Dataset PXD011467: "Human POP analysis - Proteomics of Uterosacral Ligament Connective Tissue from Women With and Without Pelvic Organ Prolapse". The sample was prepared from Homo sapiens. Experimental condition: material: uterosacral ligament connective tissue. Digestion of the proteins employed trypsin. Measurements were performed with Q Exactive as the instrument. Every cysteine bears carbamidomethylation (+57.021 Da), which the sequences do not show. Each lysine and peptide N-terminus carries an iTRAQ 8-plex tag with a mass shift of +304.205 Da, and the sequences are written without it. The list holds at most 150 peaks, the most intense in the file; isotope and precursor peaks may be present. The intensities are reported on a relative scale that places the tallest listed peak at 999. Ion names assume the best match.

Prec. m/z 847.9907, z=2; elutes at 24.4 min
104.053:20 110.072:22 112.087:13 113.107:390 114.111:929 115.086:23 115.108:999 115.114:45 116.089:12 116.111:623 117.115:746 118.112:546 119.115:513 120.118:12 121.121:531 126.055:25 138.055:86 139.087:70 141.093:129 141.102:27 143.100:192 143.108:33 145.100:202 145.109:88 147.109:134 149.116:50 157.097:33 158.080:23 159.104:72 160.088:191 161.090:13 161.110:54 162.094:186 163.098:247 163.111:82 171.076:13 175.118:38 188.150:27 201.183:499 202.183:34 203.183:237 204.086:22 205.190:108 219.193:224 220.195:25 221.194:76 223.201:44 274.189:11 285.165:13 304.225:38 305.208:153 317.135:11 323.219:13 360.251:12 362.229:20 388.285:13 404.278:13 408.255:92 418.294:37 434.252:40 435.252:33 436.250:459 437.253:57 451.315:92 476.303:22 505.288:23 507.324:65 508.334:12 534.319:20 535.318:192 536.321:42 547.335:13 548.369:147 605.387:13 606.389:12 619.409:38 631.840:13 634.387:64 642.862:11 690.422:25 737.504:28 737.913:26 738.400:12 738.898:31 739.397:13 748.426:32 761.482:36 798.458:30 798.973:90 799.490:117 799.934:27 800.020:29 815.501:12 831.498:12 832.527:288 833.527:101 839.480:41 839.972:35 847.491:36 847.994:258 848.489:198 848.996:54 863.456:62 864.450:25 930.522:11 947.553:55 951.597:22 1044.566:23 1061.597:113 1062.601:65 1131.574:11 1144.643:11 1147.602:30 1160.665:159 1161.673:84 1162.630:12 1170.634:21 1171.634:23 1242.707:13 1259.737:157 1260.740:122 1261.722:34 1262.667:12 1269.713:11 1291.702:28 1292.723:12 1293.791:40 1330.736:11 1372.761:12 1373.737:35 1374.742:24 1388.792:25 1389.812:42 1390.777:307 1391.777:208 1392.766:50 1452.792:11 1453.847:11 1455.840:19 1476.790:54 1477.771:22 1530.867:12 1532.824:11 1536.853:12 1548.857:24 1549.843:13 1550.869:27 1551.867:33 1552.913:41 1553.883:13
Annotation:
451.32,y1 +K
548.37,y2 +P
761.48,y4 +GR
832.53,y5 +A
947.55,y6 +D
1061.60,y7 +N
1160.67,y8 +V
1259.74,y9 +V
436.25,b1 +M
535.32,b2 +V
634.39,b3 +V
748.43,b4 +N
863.46,b5 +D
815.50,y5-NH3
930.52,y6-NH3
1044.57,y7-NH3
1242.71,y9-NH3
408.26,a1
507.32,a2
839.48,parent-NH3^2
847.99,parent^2
285.17,internal AGR
104.05,Imm-M
112.09,Imm-R-NH3
305.21,cleaved tag
113.11,reporter ion
114.11,reporter ion
115.11,reporter ion
115.11,reporter ion
116.11,reporter ion
117.12,reporter ion
118.11,reporter ion
119.12,reporter ion
120.12,reporter ion
121.12,reporter ion
437.25,b1 isotope
536.32,b2 isotope
833.53,y5 isotope
848.49,parent^2 isotope
849.00,parent^2 2nd isotope
1062.60,y7 isotope
1161.67,y8 isotope
1260.74,y9 isotope
Hits:
- MVVNDAGRPK - 99%
Precursor mass error: -5.3 ppm
Cleavages seen: 8 of 9
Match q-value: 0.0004
Source protein: Heat shock cognate 71 kDa protein (HSPA8, P11142)
Residues: 93-102
Cleavage: one end was not made by the enzyme